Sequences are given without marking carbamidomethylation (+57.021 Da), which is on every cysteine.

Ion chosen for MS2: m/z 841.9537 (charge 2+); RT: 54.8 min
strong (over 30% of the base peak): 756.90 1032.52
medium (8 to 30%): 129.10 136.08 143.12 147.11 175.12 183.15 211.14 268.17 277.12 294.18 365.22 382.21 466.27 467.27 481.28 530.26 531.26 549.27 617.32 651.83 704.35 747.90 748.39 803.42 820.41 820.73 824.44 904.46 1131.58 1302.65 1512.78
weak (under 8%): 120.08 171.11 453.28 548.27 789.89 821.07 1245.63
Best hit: AVPLGNVQTVSGHTFR
Posterior probability: 99%
Chemical formula: C74H119N23O22
Precursor error: +1.7 ppm
Matched intensity: 62%
Bond coverage: 11 of 15
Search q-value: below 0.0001
Protein match: O-phosphoseryl-tRNA(Sec) selenium transferase (Sepsecs, Q6P6M7)
Protein's organism: Mus musculus
Neutral mass: 1681.893 Da
Peaks accounted for:
175.12 → y1
617.32 → y5
704.35 → y6
803.42 → y7
904.46 → y8
1032.52 → y9
1131.58 → y10
1245.63 → y11
1302.65 → y12
651.83 → y12^2
1512.78 → y14
756.90 → y14^2
171.11 → b2
268.17 → b3
143.12 → a2
183.15 → int. PL-CO
211.14 → int. PL
382.21 → int. PLGN
481.28 → int. PLGNV
120.08 → imm F

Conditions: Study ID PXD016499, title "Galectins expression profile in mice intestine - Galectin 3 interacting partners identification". The sample was taken from Mus musculus. Proteins were digested with trypsin. Ion dissociation was performed by HCD.